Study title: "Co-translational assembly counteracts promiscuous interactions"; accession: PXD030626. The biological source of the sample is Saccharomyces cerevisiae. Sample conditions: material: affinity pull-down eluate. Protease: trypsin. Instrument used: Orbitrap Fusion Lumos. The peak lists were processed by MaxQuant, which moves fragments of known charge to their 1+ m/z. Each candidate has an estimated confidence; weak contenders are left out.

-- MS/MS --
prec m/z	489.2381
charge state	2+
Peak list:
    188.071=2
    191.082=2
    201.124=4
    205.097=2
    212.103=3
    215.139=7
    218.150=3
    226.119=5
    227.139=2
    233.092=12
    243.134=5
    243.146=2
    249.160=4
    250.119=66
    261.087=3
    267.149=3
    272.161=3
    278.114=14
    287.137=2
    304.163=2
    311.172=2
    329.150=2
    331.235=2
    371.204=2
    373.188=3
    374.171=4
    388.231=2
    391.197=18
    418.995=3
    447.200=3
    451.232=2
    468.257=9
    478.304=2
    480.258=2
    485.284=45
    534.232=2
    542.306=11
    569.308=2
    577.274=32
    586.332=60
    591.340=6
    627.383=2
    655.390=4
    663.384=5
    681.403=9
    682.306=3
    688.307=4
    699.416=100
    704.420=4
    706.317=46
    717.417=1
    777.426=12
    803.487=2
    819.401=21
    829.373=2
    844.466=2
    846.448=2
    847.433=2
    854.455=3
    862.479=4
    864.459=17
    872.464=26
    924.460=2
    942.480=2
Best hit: SAIEWSER
Posterior probability: 99%
Modifications: none
Bonds covered: 5 of 7
Source protein: Ribosomal RNA-processing protein 14 (RRP14, P36080)
Protein positions: 361-368
Neutral mass: 976.462 Da
Peak assignments: 272.16 = b3, 287.14 = y2-NH3, 304.16 = y2, 373.19 = y3-H2O, 374.17 = y3-NH3, 391.20 = y3, 577.27 = y4, 688.31 = y5-H2O, 706.32 = y5, 819.40 = y6